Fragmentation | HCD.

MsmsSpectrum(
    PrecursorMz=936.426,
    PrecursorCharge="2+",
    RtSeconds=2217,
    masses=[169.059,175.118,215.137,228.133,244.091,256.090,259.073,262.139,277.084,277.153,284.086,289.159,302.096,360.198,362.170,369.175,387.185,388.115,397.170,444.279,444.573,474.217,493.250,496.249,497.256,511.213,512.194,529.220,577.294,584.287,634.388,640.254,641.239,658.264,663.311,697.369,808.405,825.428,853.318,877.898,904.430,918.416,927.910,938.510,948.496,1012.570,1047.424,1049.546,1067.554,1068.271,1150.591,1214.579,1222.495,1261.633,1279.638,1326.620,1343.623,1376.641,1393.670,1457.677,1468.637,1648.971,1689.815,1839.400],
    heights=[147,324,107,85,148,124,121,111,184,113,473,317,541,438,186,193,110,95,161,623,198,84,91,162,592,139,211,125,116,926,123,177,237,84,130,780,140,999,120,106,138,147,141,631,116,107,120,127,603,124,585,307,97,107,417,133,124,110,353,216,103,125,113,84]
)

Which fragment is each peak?
175.118 y(1) +R; 289.159 y(2) +N; 360.198 y(3) +A; 497.256 y(4) +H; 584.287 y(5) +S; 697.369 y(6) +L; 825.428 y(7) +Q; 938.510 y(8) +I; 1067.554 y(9) +E; 1214.579 y(10) +M[Oxidation]; 1343.623 y(11) +E; 1457.677 y(12) +N; 302.096 b(3) +EGD; 529.220 b(5) +LN; 658.264 b(6) +E; 1047.424 b(9) +M[Oxidation]EI; 808.405 y(7)-NH3; 1049.546 y(9)-H2O; 1150.591 y(10)-CH4SO; 1279.638 y(11)-CH4SO; 663.311 y(11)-H2O++; 1393.670 y(12)-CH4SO; 169.059 b(2)-H2O; 284.086 b(3)-H2O; 397.170 b(4)-H2O; 511.213 b(5)-H2O; 512.194 b(5)-NH3; 640.254 b(6)-H2O; 641.239 b(6)-NH3; 904.430 parent-CH4SO++; 927.910 parent-NH3++; 228.133 internal LN; 244.091 internal NE; 259.073 internal EM[Oxidation]-H2O; 277.084 internal EM[Oxidation]

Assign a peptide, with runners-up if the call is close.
{"EGDLNEM[Oxidation]EIQLSHANR": 0.99}

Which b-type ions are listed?
b3, b5, b6 and b9.